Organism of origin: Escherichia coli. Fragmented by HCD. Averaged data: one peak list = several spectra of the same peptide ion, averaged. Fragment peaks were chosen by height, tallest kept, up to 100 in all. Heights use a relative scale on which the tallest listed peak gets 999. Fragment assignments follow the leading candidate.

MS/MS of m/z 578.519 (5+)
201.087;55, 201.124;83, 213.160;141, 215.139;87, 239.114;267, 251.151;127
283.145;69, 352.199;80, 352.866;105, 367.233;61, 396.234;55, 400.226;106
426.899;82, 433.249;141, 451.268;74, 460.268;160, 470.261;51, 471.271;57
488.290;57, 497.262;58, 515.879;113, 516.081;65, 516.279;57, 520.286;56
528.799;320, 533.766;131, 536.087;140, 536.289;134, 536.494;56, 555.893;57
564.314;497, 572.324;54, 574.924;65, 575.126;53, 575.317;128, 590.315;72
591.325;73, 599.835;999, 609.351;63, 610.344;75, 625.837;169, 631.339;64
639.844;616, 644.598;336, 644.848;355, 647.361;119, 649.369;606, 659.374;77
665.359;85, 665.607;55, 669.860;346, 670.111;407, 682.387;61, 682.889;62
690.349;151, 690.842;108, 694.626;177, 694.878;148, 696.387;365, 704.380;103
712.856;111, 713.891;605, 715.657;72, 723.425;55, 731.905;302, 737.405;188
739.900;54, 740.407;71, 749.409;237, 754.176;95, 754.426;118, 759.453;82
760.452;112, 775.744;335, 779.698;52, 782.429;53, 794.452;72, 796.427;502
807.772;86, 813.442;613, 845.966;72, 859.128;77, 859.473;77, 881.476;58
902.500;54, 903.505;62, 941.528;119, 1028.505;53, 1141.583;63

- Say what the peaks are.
  460.268 y7++ | 528.799 y8++ +H | 352.866 y8+++ | 564.314 y9++ +A | 599.835 y10++ +A | 400.226 y10+++ | 649.369 y11++ +V | 713.891 y12++ +E | 749.409 y13++ +A | 704.380 y18+++ | 737.405 y19+++ +V | 775.744 y20+++ +D | 813.442 y21+++ +L | 859.128 y22+++ +H | 515.879 y22^5 | 536.087 y23^5 +T | 213.160 b2+ +LV | 451.268 b4+ +TH | 639.844 b11++ | 426.899 b11+++ | 696.387 b12++ +L | 731.905 b13++ +A | 796.427 b14++ +E | 845.966 b15++ +V | 881.476 b16++ +A | 902.500 y7-NH3+ | 520.286 y8-NH3++ | 591.325 y10-NH3++ | 740.407 y13-H2O++ | 574.924 precursor-H2O^5 | 201.087 internal AE | 201.124 internal VT | 239.114 internal TH | 251.151 internal HL | 352.199 internal THL | 516.081 y22^5 isotope | 516.279 y22^5 2nd isotope | 536.289 y23^5 isotope | 536.494 y23^5 2nd isotope | 575.126 precursor-H2O^5 isotope | 575.317 precursor-H2O^5 2nd isotope | 859.473 y22+++ isotope | 903.505 y7-NH3+ isotope

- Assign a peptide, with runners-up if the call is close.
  {"LVTHLDVSREQLAEVAAHWRAFLAR": "secure"}